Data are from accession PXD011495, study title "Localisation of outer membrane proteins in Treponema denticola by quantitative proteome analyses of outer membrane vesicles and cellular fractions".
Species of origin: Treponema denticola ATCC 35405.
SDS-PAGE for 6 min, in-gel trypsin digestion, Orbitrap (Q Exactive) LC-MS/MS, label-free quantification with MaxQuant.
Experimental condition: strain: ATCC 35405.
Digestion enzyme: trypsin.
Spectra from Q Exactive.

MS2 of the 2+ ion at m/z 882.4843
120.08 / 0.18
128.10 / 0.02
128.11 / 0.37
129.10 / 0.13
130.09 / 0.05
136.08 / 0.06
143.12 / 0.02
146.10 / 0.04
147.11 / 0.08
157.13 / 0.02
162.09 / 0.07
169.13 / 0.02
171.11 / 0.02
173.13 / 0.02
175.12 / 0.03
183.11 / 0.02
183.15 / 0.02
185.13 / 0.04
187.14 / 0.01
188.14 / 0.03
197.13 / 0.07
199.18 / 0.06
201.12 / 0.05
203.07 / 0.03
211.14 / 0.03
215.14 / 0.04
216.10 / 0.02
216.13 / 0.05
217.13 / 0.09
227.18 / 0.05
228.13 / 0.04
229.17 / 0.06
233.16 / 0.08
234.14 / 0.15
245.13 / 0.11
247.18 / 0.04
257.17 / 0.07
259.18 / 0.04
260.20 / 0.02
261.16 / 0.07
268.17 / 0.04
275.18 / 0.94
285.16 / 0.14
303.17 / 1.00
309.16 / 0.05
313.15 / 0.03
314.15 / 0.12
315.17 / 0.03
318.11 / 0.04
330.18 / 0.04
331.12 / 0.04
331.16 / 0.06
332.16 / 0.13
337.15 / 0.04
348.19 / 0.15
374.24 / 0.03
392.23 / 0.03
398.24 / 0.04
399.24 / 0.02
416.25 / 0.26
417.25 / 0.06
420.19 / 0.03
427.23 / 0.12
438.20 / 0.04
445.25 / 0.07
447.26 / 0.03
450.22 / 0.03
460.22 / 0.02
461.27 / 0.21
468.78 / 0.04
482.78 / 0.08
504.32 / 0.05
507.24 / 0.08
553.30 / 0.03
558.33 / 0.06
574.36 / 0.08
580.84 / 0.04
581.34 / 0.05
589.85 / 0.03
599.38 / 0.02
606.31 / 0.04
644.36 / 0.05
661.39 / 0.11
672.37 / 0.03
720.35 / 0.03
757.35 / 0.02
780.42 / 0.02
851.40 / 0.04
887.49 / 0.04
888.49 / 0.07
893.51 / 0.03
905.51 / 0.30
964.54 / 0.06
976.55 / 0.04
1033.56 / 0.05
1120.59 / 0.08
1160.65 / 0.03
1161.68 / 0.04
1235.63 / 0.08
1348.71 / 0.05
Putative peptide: [Acetyl]-LFLLDSGAPFSILNSK (85%)
Modifications: acetylation on the N-terminus | Calculated monoisotopic mass: 1762.9505 Da | Precursor mass error: +2.0 ppm | Matched intensity: 75% | Cleavages seen: 13 of 15 | Observed mass: 1762.954 Da
Fragment assignments: b2 (303.17), a2 (275.18), a1 (128.11), y8 (905.51), b3 (416.25), y4 (461.27), F immonium (120.08), y2 (234.14), y3 (348.19), b2-H2O (285.16), y1-H2O (129.10), int(PFS) (332.16), int(PFS-H2O) (314.15), int(PF) (245.13), y6 (661.39), int(PF-CO) (217.13), y5 (574.36), y1 (147.11), y11 (1120.59), int(FL-CO) (233.16), y12 (1235.63), int(PFSI) (445.25), y8-NH3 (888.49), int(FL) (261.16), y3-NH3 (331.16), int(PFSIL) (558.33), int(LL-CO) (199.18), int(LL) (227.18), y13 (1348.71), int(SI) (201.12), y10 (1033.56), y2-H2O (216.13), y1-NH3 (130.09), b5 (644.36), y8-H2O (887.49), b3-H2O (398.24), y3-H2O (330.18), y9 (976.55), int(LN) (228.13), int(DSGA) (331.12), int(PFSILN) (672.37), int(LNS) (315.17), int(SGAP) (313.15), int(FLL) (374.24), int(DS) (203.07), int(SI-CO) (173.13), int(SI-H2O) (183.11), int(SGA) (216.10)